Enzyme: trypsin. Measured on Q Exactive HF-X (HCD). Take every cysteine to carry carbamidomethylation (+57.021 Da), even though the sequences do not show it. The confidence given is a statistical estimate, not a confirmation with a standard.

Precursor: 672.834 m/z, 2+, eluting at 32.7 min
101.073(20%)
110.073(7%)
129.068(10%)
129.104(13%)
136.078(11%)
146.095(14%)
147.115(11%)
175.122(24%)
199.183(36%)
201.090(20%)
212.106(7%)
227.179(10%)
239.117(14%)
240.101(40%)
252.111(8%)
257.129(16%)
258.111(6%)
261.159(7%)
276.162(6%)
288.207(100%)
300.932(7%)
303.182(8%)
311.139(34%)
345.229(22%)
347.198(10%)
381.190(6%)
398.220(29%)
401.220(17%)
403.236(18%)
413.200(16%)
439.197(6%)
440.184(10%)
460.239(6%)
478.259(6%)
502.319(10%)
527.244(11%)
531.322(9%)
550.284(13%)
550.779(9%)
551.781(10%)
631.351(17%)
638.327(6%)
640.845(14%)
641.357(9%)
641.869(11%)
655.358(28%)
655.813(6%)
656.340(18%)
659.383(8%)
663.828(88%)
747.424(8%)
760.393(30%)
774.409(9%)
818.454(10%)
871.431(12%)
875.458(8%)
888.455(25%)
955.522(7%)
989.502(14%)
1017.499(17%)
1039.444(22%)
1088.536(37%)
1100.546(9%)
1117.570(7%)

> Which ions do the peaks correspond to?
y1+ = 175.122; y2+ = 288.207; y3+ = 403.236; y5+ = 631.351; y6+ = 760.393; y7+ = 888.455; y8+ = 1017.499; y9+ = 1088.536; b2+ = 257.129; y7-NH3+ = 871.431; b2-H2O+ = 239.117; b2-NH3+ = 240.101; b3-NH3+ = 311.139; b4-H2O+ = 439.197; b4-NH3+ = 440.184; b9-H2O+ = 1039.444; a1+ = 101.073; parent-H2O++ = 663.828; internal-AE = 201.090; internal-EQ = 258.111

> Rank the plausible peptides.
#1 QQAEQEEVDIR, secure

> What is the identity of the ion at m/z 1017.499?
The m/z 1017.499 peak is y8+, meaning the last 8 residues (EQEEVDIR), charge 1+.